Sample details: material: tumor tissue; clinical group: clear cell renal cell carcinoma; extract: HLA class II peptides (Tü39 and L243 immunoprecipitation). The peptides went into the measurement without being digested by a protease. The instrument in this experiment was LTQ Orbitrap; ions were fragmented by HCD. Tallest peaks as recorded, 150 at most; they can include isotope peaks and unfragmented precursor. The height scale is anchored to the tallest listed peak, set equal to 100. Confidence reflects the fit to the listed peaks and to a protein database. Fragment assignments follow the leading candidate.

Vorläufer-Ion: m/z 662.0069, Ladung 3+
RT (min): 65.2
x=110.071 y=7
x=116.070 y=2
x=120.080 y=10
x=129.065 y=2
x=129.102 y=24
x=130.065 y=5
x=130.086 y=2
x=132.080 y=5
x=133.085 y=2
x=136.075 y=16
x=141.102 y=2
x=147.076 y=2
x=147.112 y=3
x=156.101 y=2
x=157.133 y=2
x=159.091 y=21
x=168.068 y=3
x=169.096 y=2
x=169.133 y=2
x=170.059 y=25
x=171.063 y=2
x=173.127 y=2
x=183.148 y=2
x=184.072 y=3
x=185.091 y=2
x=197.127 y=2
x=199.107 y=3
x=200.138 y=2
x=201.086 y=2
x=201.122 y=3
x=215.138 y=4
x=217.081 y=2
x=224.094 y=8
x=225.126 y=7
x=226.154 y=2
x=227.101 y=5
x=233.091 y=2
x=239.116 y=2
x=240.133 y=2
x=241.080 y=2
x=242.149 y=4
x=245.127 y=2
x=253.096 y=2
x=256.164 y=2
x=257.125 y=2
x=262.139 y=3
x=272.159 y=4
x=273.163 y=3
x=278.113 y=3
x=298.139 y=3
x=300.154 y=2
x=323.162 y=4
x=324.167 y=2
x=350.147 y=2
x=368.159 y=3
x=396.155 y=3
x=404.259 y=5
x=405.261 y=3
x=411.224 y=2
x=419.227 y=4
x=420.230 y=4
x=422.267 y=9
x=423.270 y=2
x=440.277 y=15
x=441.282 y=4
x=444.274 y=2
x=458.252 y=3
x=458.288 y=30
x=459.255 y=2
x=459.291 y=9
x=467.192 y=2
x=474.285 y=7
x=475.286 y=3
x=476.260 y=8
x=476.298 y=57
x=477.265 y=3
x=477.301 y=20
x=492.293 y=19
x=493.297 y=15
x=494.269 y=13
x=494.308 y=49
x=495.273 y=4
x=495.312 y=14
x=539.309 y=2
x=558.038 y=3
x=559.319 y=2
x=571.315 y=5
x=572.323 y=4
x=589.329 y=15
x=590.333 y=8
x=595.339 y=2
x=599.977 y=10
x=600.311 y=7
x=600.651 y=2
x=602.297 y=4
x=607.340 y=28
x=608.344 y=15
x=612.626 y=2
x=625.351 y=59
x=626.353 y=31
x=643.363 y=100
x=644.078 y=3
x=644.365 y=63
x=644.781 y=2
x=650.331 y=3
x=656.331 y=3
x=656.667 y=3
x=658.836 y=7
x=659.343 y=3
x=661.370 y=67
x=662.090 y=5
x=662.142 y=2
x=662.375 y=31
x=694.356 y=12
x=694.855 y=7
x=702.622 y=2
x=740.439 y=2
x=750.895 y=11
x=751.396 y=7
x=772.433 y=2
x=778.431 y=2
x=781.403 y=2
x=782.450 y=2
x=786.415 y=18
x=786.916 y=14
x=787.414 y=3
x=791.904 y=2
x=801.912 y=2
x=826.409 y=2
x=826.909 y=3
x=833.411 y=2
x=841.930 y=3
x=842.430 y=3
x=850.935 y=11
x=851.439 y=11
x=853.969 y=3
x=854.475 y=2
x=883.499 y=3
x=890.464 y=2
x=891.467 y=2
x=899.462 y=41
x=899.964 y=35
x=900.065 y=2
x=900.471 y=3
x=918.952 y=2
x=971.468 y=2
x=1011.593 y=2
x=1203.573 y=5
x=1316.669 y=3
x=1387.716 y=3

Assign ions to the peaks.
899.462: y15(2+); 899.964: y15(2+) 13C; 129.102: y1-H2O; 159.091: Imm-W; 786.415: y13(2+); 786.916: y13(2+) 13C; 694.356: y11(2+); 851.439: y14(2+) 13C; 750.895: y12(2+); 850.935: y14(2+); 599.977: y15(3+); 694.855: y11(2+) 13C; 751.396: y12(2+) 13C; 600.311: y15(3+) 13C; 658.836: y10(2+); 1203.573: y9; 602.297: y9(2+); 650.331: b6-H2O; 841.930: y14-H2O(2+); 900.471: y15(2+) 13C2; 656.667: prec-NH3(3+) 13C; 656.331: prec-NH3(3+); 1316.669: y10; 787.414: y13(2+) 13C2; 147.112: y1; 1387.716: y11; 659.343: y10(2+) 13C; 262.139: y2; 842.430: y14-H2O(2+) 13C; 890.464: y15-H2O(2+); 130.086: y1-NH3; 971.468: y7-NH3

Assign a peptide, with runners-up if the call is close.
WPEALAISQRWQQQDK 99%